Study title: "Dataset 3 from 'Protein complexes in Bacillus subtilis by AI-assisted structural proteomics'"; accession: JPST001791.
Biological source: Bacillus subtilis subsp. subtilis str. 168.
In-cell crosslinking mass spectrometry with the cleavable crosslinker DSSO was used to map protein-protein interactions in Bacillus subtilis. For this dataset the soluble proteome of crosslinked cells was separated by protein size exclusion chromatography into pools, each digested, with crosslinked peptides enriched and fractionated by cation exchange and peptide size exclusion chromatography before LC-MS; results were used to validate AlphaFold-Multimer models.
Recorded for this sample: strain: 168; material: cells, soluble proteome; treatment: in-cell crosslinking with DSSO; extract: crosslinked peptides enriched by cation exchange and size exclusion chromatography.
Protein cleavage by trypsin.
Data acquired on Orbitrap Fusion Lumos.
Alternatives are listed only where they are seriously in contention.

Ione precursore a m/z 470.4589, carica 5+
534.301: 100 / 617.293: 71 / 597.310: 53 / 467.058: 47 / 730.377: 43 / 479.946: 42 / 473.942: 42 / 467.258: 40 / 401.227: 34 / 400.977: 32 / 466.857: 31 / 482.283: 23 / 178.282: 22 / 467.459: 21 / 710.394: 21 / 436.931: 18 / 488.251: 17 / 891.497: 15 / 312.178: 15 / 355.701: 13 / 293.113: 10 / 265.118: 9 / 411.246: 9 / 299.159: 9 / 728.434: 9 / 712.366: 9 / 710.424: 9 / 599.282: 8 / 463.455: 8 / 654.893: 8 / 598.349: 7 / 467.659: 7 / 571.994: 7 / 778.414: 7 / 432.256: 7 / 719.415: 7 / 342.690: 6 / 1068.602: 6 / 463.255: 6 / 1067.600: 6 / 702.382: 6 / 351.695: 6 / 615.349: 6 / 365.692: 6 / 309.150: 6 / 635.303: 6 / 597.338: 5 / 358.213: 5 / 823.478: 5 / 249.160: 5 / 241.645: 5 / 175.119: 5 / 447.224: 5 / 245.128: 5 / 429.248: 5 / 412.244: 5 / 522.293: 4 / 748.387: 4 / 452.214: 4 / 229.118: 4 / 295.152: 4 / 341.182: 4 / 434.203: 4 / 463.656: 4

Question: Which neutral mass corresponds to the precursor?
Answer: Taking the proton mass 1.00728 off the m/z and then multiplying by 5 gives 2347.258 Da.

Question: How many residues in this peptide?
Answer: Residues: 19.

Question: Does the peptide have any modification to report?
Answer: The answer is no.

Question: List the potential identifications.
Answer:
1) ETKFELYELKPFIIDAVHR [confident, 99%]

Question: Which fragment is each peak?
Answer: [(175.119, "y1"), (312.178, "y2"), (411.246, "y3"), (482.283, "y4"), (241.645, "y4++"), (597.310, "y5"), (299.159, "y5++"), (710.394, "y6"), (355.701, "y6++"), (823.478, "y7"), (412.244, "y7++"), (1067.600, "y9"), (534.301, "y9++"), (598.349, "y10++"), (654.893, "y11++"), (436.931, "y11+++"), (719.415, "y12++"), (479.946, "y12+++"), (571.994, "y14+++"), (635.303, "b5"), (748.387, "b6"), (295.152, "y2-NH3"), (341.182, "b3-H2O"), (488.251, "b4-H2O"), (617.293, "b5-H2O"), (309.150, "b5-H2O++"), (730.377, "b6-H2O"), (365.692, "b6-H2O++"), (447.224, "b7-H2O++"), (466.857, "precursor-H2O^5"), (467.058, "precursor-NH3^5"), (229.118, "int. ID"), (245.128, "int. PF"), (265.118, "int. YE-CO"), (293.113, "int. YE"), (358.213, "int. PFI"), (467.258, "precursor-NH3^5 M+1"), (467.459, "precursor-NH3^5 M+2"), (467.659, "precursor-NH3^5 M+3"), (1068.602, "y9 M+1")]

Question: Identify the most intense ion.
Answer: At m/z 534.301: y9++, corresponding to the last 9 residues (PFIIDAVHR), charge 2+.

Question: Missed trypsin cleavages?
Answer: The chain stayed uncut after K3, which makes 1.

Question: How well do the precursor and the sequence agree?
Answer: The m/z calculates to 470.4588, so the error is +0.2 ppm.